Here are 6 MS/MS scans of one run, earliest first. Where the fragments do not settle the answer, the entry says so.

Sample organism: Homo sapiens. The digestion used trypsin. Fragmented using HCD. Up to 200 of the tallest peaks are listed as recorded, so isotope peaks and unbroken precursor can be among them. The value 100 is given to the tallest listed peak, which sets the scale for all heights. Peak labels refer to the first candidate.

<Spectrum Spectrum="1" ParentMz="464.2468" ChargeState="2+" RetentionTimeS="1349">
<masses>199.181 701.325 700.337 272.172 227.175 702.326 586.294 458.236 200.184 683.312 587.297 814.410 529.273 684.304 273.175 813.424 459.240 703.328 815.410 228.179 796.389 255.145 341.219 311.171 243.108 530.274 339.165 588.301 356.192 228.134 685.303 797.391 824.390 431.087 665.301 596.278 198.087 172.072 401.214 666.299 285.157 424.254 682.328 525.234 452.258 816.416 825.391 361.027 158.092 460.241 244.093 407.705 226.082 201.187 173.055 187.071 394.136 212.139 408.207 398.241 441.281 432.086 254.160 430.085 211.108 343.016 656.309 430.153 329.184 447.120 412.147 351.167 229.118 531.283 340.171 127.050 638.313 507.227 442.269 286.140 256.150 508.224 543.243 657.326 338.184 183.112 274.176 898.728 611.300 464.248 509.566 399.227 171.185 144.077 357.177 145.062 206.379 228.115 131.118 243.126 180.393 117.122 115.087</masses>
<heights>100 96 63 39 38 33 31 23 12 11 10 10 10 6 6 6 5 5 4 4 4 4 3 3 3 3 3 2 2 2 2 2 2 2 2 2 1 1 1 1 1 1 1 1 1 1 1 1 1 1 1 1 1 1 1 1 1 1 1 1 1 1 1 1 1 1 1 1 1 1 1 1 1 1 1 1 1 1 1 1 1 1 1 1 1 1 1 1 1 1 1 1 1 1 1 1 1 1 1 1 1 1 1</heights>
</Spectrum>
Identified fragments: 272.17: y(2), 401.21: y(3), 458.24: y(4), 529.27: y(5), 586.29: y(6), 701.33: y(7), 351.17: y(7) 2+, 814.41: y(8), 407.71: y(8) 2+, 227.18: b(2), 399.23: b(4), 158.09: y(1)-NH3, 254.16: y(2)-H2O, 255.15: y(2)-NH3, 683.31: y(7)-H2O, 796.39: y(8)-H2O, 638.31: b(7)-H2O, 199.18: a(2), 464.25: p 2+, 145.06: internal N[Deamidated]G-CO, 173.06: internal N[Deamidated]G, 187.07: internal GE, 229.12: internal LN[Deamidated], 244.09: internal N[Deamidated]GA, 286.14: internal LN[Deamidated]G, 357.18: internal LN[Deamidated]GA, 200.18: a(2) iso1, 201.19: a(2) iso2, 228.18: b(2) iso1, 256.15: y(2)-NH3 iso1, 273.18: y(2) iso1, 274.18: y(2) iso2, 408.21: y(8) 2+ iso1, 459.24: y(4) iso1, 460.24: y(4) iso2, 530.27: y(5) iso1, 531.28: y(5) iso2, 587.30: y(6) iso1, 588.30: y(6) iso2, 702.33: y(7) iso1, 703.33: y(7) iso2, 797.39: y(8)-H2O iso1, 815.41: y(8) iso1, 816.42: y(8) iso2
Top candidate: ILN[Deamidated]GAGEPR 80% / ILNGAGEPR via the M+1 peak 20%
Taxon: Homo sapiens
Observed mass: 926.479 Da

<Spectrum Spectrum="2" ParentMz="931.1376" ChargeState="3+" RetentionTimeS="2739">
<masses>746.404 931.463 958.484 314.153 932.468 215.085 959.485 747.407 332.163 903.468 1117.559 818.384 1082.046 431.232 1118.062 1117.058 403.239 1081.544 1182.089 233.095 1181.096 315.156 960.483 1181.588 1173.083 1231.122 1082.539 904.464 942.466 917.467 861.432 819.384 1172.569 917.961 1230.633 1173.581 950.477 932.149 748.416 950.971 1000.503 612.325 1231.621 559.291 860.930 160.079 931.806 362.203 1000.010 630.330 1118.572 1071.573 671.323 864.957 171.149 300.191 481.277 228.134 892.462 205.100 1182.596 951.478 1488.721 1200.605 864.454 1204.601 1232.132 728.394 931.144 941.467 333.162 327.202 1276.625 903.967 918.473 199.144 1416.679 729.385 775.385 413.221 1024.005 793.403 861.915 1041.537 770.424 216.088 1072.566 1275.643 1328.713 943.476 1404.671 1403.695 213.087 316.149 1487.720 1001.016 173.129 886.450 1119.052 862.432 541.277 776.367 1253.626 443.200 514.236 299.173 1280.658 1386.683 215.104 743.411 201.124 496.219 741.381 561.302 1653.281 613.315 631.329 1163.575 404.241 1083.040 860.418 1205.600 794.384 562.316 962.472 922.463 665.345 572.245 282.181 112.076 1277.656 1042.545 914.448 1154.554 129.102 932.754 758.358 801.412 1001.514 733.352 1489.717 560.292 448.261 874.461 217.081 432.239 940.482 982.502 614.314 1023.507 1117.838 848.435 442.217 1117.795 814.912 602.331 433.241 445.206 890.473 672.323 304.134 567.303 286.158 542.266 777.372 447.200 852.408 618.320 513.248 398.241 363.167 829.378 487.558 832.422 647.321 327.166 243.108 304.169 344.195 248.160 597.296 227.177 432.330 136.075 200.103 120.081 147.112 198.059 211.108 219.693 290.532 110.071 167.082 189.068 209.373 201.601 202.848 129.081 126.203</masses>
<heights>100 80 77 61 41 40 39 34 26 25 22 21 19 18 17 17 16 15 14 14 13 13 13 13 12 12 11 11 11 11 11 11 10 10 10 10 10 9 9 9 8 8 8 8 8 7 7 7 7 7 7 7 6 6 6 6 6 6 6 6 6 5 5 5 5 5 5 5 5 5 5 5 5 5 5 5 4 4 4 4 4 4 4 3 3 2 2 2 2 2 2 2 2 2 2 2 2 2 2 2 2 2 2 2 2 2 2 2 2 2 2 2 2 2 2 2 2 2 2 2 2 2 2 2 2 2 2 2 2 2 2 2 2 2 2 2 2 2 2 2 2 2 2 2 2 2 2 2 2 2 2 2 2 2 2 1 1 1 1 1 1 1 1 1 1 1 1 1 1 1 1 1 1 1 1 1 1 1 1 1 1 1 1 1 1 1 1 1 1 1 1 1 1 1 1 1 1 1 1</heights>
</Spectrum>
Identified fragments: 147.11: y(1), 248.16: y(2), 362.20: y(3), 562.32: y(5), 746.40: y(7), 861.43: y(8), 958.48: y(9), 1071.57: y(10), 1200.61: y(11), 1328.71: y(12), 814.91: y(14) 2+, 864.45: y(15) 2+, 950.48: y(17) 2+, 1000.01: y(18) 2+, 1081.54: y(19) 2+, 1117.06: y(20) 2+, 1181.10: y(21) 2+, 1230.63: y(22) 2+, 233.10: b(2), 332.16: b(3), 431.23: b(4), 559.29: b(5), 630.33: b(6), 793.40: b(7), 892.46: b(8), 1163.58: b(11), 860.93: b(15) 2+, 917.47: b(16) 2+, 1023.51: b(18) 2+, 129.10: y(1)-H2O, 344.20: y(3)-H2O, 728.39: y(7)-H2O, 729.39: y(7)-NH3, 940.48: y(9)-H2O, 941.47: y(9)-NH3, 1172.57: y(21)-NH3 2+, 215.09: b(2)-H2O, 314.15: b(3)-H2O, 413.22: b(4)-H2O, 541.28: b(5)-H2O, 542.27: b(5)-NH3, 612.33: b(6)-H2O, 775.39: b(7)-H2O, 776.37: b(7)-NH3, 874.46: b(8)-H2O, 852.41: b(15)-NH3 2+, 205.10: a(2), 304.17: a(3), 403.24: a(4), 602.33: a(6), 931.14: p 3+, 171.15: internal VV-CO, 173.13: internal TV-CO, 199.14: internal VV, 200.10: internal QA, 201.12: internal TV, 213.09: internal PD, 215.10: internal DV, 228.13: internal VQ, 282.18: internal TVV-H2O, 299.17: internal VQA, 300.19: internal TVV, 327.20: internal VVQ, 363.17: internal QAY, 398.24: internal VVQA, 110.07: H immonium, 136.08: Y immonium, 216.09: b(2)-H2O iso1, 315.16: b(3)-H2O iso1, 404.24: a(4) iso1, 432.24: b(4) iso1, 560.29: b(5) iso1, 631.33: b(6) iso1, 747.41: y(7) iso1, 748.42: y(7) iso2, 777.37: b(7)-NH3 iso1, 862.43: y(8) iso1, 864.96: y(15) 2+ iso1, 917.96: b(16) 2+ iso1, 950.97: y(17) 2+ iso1, 951.48: y(17) 2+ iso2, 959.49: y(9) iso1, 960.48: y(9) iso2, 1000.50: y(18) 2+ iso1, 1082.05: y(19) 2+ iso1, 1082.54: y(19) 2+ iso2, 1083.04: y(19) 2+ iso3, 1117.56: y(20) 2+ iso1, 1118.06: y(20) 2+ iso2, 1118.57: y(20) 2+ iso3, 1181.59: y(21) 2+ iso1, 1182.09: y(21) 2+ iso2, 1182.60: y(21) 2+ iso3
Top candidate: MTVVQAYVGDVHYKEIPDPSSINTK 99%
Taxon: Homo sapiens
Observed mass: 2790.391 Da
Order not fixed by the main ion series: M1-T2, G9-D10, H12-Y13, P19-S20, S21-I22

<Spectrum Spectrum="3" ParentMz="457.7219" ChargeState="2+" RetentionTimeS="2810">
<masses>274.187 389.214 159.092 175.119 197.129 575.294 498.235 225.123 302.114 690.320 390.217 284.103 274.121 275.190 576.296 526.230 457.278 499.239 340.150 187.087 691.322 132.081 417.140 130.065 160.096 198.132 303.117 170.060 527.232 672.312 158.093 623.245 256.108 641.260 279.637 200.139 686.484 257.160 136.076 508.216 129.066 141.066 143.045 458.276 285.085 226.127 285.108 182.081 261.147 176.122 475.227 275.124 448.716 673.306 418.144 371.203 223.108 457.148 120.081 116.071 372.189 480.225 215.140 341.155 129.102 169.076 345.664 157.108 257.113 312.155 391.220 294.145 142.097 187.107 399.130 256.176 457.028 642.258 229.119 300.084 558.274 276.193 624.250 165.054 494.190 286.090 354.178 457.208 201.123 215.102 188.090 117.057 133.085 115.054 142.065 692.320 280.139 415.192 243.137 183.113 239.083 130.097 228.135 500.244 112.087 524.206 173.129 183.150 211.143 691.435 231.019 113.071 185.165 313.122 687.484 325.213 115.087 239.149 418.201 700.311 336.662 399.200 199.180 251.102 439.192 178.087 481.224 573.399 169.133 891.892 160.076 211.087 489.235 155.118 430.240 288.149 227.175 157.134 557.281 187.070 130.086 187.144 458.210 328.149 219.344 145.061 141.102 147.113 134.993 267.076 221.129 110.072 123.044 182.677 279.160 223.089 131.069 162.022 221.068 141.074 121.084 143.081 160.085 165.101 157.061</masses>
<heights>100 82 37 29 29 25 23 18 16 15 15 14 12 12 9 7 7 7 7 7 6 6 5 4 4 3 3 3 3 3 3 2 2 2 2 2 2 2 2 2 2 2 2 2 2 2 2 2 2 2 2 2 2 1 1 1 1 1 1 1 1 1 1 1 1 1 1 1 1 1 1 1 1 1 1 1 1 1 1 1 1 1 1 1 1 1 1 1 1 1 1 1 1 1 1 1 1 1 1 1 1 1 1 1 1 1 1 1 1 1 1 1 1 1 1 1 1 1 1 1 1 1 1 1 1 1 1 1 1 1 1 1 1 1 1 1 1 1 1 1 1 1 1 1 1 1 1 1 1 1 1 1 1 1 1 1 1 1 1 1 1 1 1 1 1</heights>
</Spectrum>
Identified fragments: 175.12: y(1), 274.19: y(2), 389.21: y(3), 575.29: y(4), 288.15: y(4) 2+, 690.32: y(5), 345.66: y(5) 2+, 225.12: b(2), 340.15: b(3), 526.23: b(4), 641.26: b(5), 157.11: y(1)-H2O, 158.09: y(1)-NH3, 256.18: y(2)-H2O, 257.16: y(2)-NH3, 371.20: y(3)-H2O, 372.19: y(3)-NH3, 557.28: y(4)-H2O, 279.64: y(4)-NH3 2+, 672.31: y(5)-H2O, 336.66: y(5)-H2O 2+, 508.22: b(4)-H2O, 623.25: b(5)-H2O, 197.13: a(2), 312.16: a(3), 498.24: a(4), 448.72: p-H2O 2+, 187.11: internal DV-CO, 201.12: internal LD-CO, 215.10: internal DV, 229.12: internal LD, 274.12: internal DW-CO, 302.11: internal DW, 417.14: internal DWD, 112.09: R-NH3 immonium, 159.09: W immonium, 160.10: W immonium iso1, 176.12: y(1) iso1, 198.13: a(2) iso1, 226.13: b(2) iso1, 275.12: internal DW-CO iso1, 275.19: y(2) iso1, 276.19: y(2) iso2, 280.14: y(4)-NH3 2+ iso1, 303.12: internal DW iso1, 341.16: b(3) iso1, 390.22: y(3) iso1, 391.22: y(3) iso2, 418.14: internal DWD iso1, 499.24: a(4) iso1, 500.24: a(4) iso2, 527.23: b(4) iso1, 576.30: y(4) iso1, 624.25: b(5)-H2O iso1, 642.26: b(5) iso1, 691.32: y(5) iso1, 692.32: y(5) iso2
Top candidate: [Gln->pyro-Glu]-QLDWDVR 99%
Taxon: Homo sapiens
Observed mass: 913.429 Da
Order not fixed by the main ion series: Q1-L2

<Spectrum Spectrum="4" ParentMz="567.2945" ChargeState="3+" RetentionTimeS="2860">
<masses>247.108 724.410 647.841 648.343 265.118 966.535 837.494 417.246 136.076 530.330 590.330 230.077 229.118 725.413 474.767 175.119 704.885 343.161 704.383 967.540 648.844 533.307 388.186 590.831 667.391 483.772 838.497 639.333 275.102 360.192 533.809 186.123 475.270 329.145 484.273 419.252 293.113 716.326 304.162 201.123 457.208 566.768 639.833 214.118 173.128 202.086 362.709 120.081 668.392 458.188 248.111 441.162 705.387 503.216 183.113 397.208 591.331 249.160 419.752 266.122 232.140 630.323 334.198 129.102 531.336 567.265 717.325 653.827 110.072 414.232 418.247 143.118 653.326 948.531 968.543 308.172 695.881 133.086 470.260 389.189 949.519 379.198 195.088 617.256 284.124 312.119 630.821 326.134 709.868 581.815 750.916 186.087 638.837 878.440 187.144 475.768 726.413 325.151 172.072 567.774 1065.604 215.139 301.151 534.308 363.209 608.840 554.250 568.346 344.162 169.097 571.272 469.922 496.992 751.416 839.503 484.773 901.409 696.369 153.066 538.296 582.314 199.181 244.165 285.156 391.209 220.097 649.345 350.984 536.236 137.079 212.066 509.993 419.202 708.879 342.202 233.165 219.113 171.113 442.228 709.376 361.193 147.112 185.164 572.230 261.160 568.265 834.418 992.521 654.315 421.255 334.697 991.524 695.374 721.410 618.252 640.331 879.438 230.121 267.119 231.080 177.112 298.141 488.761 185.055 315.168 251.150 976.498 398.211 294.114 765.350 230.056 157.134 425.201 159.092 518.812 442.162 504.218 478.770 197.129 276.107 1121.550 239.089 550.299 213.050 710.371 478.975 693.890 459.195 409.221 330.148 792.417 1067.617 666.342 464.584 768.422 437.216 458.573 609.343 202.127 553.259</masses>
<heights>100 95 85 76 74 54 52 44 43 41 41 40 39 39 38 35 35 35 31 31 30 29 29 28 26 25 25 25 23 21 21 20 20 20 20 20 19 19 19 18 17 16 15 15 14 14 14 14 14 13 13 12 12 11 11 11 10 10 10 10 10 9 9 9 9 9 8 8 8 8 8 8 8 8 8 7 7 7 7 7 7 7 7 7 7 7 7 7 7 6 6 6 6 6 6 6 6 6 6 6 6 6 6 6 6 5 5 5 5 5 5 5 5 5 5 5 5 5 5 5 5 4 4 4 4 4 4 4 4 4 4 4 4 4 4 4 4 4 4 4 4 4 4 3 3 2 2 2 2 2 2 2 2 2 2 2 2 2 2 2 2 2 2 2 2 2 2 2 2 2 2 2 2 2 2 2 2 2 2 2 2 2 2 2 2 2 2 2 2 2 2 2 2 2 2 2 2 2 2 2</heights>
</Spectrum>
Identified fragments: 175.12: y(1), 304.16: y(2), 417.25: y(3), 530.33: y(4), 667.39: y(5), 334.20: y(5) 2+, 724.41: y(6), 362.71: y(6) 2+, 837.49: y(7), 419.25: y(7) 2+, 966.54: y(8), 483.77: y(8) 2+, 1065.60: y(9), 533.31: y(9) 2+, 590.33: y(10) 2+, 647.84: y(11) 2+, 704.38: y(12) 2+, 469.92: y(12) 3+, 293.11: b(2), 948.53: y(8)-H2O, 949.52: y(8)-NH3, 474.77: y(8)-H2O 2+, 581.82: y(10)-NH3 2+, 638.84: y(11)-H2O 2+, 639.33: y(11)-NH3 2+, 695.37: y(12)-H2O 2+, 275.10: b(2)-H2O, 388.19: b(3)-H2O, 503.22: b(4)-H2O, 617.26: b(5)-H2O, 716.33: b(6)-H2O, 265.12: a(2), 143.12: internal LG-CO, 171.11: internal LG, 186.12: internal NV-CO, 195.09: internal GH, 201.12: internal LD-CO, 214.12: internal NV, 229.12: internal LD, 230.08: internal DN, 251.15: internal HI, 308.17: internal LGH, 329.15: internal DNV, 342.20: internal VQ[Deamidated]L, 343.16: internal LDN, 421.26: internal LGHI, 437.22: internal Q[Deamidated]LGH, 442.23: internal LDNV, 458.19: internal DNVQ[Deamidated], 110.07: H immonium, 136.08: Y immonium, 137.08: Y immonium iso1, 202.13: internal LD-CO iso1, 230.12: internal LD iso1, 231.08: internal DN iso1, 266.12: a(2) iso1, 276.11: b(2)-H2O iso1, 294.11: b(2) iso1, 330.15: internal DNV iso1, 334.70: y(5) 2+ iso1, 344.16: internal LDN iso1, 363.21: y(6) 2+ iso1, 389.19: b(3)-H2O iso1, 418.25: y(3) iso1, 419.75: y(7) 2+ iso1, 459.20: internal DNVQ[Deamidated] iso1, 470.26: y(12) 3+ iso1, 475.27: y(8)-H2O 2+ iso1, 475.77: y(8)-H2O 2+ iso2, 484.27: y(8) 2+ iso1, 484.77: y(8) 2+ iso2, 504.22: b(4)-H2O iso1, 531.34: y(4) iso1, 533.81: y(9) 2+ iso1, 534.31: y(9) 2+ iso2, 582.31: y(10)-NH3 2+ iso1, 590.83: y(10) 2+ iso1, 591.33: y(10) 2+ iso2, 639.83: y(11)-NH3 2+ iso1, 640.33: y(11)-NH3 2+ iso2, 648.34: y(11) 2+ iso1, 648.84: y(11) 2+ iso2, 649.35: y(11) 2+ iso3, 668.39: y(5) iso1, 704.89: y(12) 2+ iso1, 705.39: y(12) 2+ iso2, 717.33: b(6)-H2O iso1, 725.41: y(6) iso1, 726.41: y(6) iso2, 838.50: y(7) iso1, 839.50: y(7) iso2, 967.54: y(8) iso1, 968.54: y(8) iso2
Top candidate: EYLDNVQ[Deamidated]LGHILER 99%
Taxon: Homo sapiens
Observed mass: 1698.862 Da
Order not fixed by the main ion series: E1-Y2

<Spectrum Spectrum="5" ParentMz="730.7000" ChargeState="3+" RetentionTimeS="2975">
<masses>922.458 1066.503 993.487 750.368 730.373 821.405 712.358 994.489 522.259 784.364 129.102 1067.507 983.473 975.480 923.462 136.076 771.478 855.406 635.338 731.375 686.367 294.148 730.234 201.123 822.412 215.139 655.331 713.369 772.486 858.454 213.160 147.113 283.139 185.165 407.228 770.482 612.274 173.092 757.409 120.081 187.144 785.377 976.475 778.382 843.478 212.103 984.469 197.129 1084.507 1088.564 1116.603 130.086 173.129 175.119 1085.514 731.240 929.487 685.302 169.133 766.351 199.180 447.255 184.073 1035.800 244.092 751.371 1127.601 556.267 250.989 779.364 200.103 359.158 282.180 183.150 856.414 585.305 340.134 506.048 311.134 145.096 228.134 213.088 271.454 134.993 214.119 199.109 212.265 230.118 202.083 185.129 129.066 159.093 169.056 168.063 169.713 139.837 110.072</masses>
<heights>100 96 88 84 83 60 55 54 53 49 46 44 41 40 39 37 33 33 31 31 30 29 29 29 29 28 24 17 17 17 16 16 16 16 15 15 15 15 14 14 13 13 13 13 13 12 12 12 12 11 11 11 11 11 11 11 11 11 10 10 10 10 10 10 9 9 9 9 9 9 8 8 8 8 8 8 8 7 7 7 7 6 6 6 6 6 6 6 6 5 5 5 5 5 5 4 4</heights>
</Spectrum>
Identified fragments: 147.11: y(1), 294.15: y(2), 407.23: y(3), 522.26: y(4), 635.34: y(5), 750.37: y(6), 821.41: y(7), 922.46: y(8), 993.49: y(9), 197.13: b(2), 655.33: b(6), 784.36: b(7), 855.41: b(8), 983.47: b(9), 1084.51: b(10), 129.10: y(1)-H2O, 130.09: y(1)-NH3, 686.37: y(6)-CH4SO, 757.41: y(7)-CH4SO, 858.45: y(8)-CH4SO, 929.49: y(9)-CH4SO, 975.48: y(9)-H2O, 1088.56: y(10)-H2O, 766.35: b(7)-H2O, 1066.50: b(10)-H2O, 169.13: a(2), 145.10: internal AT-CO, 173.09: internal AT, 185.13: internal LA, 187.14: internal TL-CO, 199.11: internal PT, 200.10: internal AQ, 215.14: internal TL, 359.16: internal ATAD, 685.30: internal PTDEIE, 751.37: y(6) iso1, 822.41: y(7) iso1, 856.41: b(8) iso1, 923.46: y(8) iso1, 976.48: y(9)-H2O iso1, 984.47: b(9) iso1, 994.49: y(9) iso1, 1067.51: b(10)-H2O iso1, 1085.51: b(10) iso1
Top candidate: VPTDEIEAQTLATADLDLM[Oxidation]K 99%
Taxon: Homo sapiens
Observed mass: 2189.078 Da
Order not fixed by the main ion series: V1-P2, T3-I6

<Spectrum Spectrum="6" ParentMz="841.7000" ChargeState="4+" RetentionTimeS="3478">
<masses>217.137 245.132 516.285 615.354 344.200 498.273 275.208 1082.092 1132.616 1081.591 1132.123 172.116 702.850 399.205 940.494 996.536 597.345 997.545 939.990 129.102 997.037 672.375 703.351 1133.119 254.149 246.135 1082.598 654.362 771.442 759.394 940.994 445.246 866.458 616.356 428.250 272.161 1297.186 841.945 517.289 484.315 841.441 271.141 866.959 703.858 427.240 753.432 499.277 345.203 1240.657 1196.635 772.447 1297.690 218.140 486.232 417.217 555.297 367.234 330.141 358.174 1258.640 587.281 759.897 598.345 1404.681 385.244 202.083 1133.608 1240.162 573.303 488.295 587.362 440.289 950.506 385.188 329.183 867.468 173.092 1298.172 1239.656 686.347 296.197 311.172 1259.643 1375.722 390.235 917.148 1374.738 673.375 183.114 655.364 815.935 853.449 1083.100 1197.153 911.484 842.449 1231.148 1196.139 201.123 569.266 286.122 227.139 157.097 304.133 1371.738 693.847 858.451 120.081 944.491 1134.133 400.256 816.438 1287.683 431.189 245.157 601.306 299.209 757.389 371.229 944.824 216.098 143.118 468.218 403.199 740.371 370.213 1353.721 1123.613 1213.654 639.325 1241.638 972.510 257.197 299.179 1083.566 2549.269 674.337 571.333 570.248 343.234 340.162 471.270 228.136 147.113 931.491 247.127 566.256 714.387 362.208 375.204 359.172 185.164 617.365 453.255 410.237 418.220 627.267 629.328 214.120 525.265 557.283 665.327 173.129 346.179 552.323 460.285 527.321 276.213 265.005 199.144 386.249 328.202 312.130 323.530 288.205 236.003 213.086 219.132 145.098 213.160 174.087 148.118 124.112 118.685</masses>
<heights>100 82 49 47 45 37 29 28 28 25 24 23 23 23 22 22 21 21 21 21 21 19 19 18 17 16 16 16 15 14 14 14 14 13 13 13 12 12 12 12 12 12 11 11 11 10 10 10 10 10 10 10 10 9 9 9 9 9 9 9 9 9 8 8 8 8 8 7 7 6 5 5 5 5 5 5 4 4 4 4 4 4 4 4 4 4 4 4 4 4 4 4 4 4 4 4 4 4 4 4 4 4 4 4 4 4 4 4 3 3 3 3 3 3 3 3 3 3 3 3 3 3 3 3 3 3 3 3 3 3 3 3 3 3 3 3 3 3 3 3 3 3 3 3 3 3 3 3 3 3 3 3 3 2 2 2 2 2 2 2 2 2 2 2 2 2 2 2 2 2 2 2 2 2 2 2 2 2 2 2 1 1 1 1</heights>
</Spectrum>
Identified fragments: 147.11: y(1), 275.21: y(2), 390.24: y(3), 674.34: y(12) 2+, 702.85: y(13) 2+, 759.39: y(14) 2+, 815.94: y(15) 2+, 866.46: y(16) 2+, 939.99: y(17) 2+, 996.54: y(18) 2+, 1081.59: y(20) 2+, 1196.14: y(22) 2+, 1239.66: y(23) 2+, 245.13: b(2), 344.20: b(3), 445.25: b(4), 516.29: b(5), 615.35: b(6), 672.38: b(7), 771.44: b(8), 972.51: b(10), 1258.64: b(13), 1371.74: b(14), 129.10: y(1)-H2O, 257.20: y(2)-H2O, 601.31: y(10)-H2O 2+, 693.85: y(13)-H2O 2+, 1231.15: y(23)-NH3 2+, 1287.68: y(24)-H2O 2+, 427.24: b(4)-H2O, 498.27: b(5)-H2O, 597.35: b(6)-H2O, 654.36: b(7)-H2O, 753.43: b(8)-H2O, 1353.72: b(14)-H2O, 217.14: a(2), 587.36: a(6), 145.10: internal TA-CO, 157.10: internal VG, 173.09: internal TA, 173.13: internal VT-CO, 174.09: internal NS-CO, 183.11: internal VT-H2O, 185.16: internal LV-CO, 201.12: internal VT, 202.08: internal NS, 213.16: internal LV, 214.12: internal VN, 216.10: internal SQ, 228.14: internal AVG, 254.15: internal VTA-H2O, 271.14: internal GVN, 272.16: internal VTA, 312.13: internal NSQ-H2O, 329.18: internal TAVG, 330.14: internal NSQ, 358.17: internal GVNS, 362.21: internal IFT, 371.23: internal VTAV, 385.24: internal LVTA, 431.19: internal NSQT, 120.08: F immonium, 218.14: a(2) iso1, 246.14: b(2) iso1, 276.21: y(2) iso1, 345.20: b(3) iso1, 386.25: internal LVTA iso1, 499.28: b(5)-H2O iso1, 517.29: b(5) iso1, 598.35: b(6)-H2O iso1, 616.36: b(6) iso1, 617.37: b(6) iso2, 655.36: b(7)-H2O iso1, 673.38: b(7) iso1, 703.35: y(13) 2+ iso1, 703.86: y(13) 2+ iso2, 759.90: y(14) 2+ iso1, 772.45: b(8) iso1, 816.44: y(15) 2+ iso1, 866.96: y(16) 2+ iso1, 940.49: y(17) 2+ iso1, 940.99: y(17) 2+ iso2, 997.04: y(18) 2+ iso1, 997.55: y(18) 2+ iso2, 1082.09: y(20) 2+ iso1, 1082.60: y(20) 2+ iso2, 1083.10: y(20) 2+ iso3, 1196.64: y(22) 2+ iso1, 1240.16: y(23) 2+ iso1, 1240.66: y(23) 2+ iso2, 1259.64: b(13) iso1
Top candidate: MLVTAVGVNSQTGIIFTLLGAGGEEEEKKDKK via the M+1 peak 80%
Observed mass: 3362.771 Da (M+1 peak)